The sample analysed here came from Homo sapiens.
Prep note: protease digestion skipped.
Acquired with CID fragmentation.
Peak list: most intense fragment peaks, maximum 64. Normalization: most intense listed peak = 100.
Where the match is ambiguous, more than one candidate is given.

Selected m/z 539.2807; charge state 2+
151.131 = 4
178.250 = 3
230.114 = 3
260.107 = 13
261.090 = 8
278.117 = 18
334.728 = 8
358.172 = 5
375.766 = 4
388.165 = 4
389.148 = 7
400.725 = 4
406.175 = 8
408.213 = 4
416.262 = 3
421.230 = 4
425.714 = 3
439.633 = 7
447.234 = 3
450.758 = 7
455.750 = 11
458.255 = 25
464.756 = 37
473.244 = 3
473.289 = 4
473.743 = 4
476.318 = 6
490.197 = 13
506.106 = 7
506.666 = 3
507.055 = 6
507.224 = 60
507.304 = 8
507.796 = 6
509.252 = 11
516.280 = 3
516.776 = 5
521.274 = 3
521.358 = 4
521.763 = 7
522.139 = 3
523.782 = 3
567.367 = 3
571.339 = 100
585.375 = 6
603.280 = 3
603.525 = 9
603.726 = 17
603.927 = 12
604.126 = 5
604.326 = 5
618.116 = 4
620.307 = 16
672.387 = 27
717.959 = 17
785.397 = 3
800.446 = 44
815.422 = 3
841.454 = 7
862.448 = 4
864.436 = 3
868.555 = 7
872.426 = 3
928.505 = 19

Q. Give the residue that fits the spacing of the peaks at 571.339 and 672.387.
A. A gap of 101.048 fits threonine (T), residue mass 101.048.

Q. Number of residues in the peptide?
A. It has 9 residues.

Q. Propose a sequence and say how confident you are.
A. GRMIITQQM (confident, 99%)

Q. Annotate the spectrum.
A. 230.114: internal TQ, 260.107: y2-H2O+, 261.090: y2-NH3+, 278.117: y2+, 358.172: internal TQQ, 388.165: y3-H2O+, 389.148: y3-NH3+, 400.725: b7++, 406.175: y3+, 455.750: b8-H2O++, 458.255: b4+, 464.756: b8++, 490.197: y4-NH3+, 507.224: y4+, 571.339: b5+, 603.280: y5-NH3+, 620.307: y5+, 672.387: b6+, 800.446: b7+, 864.436: y7+, 928.505: b8+

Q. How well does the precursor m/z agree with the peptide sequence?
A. Expected m/z 539.2808; deviation -0.2 ppm.

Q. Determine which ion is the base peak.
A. Ion b5+ is the peak at m/z 571.339: the first 5 residues (GRMII), charge 1+.

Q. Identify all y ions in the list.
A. y2, y3, y4, y5 and y7.

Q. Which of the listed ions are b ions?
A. b4, b5, b6, b7 and b8.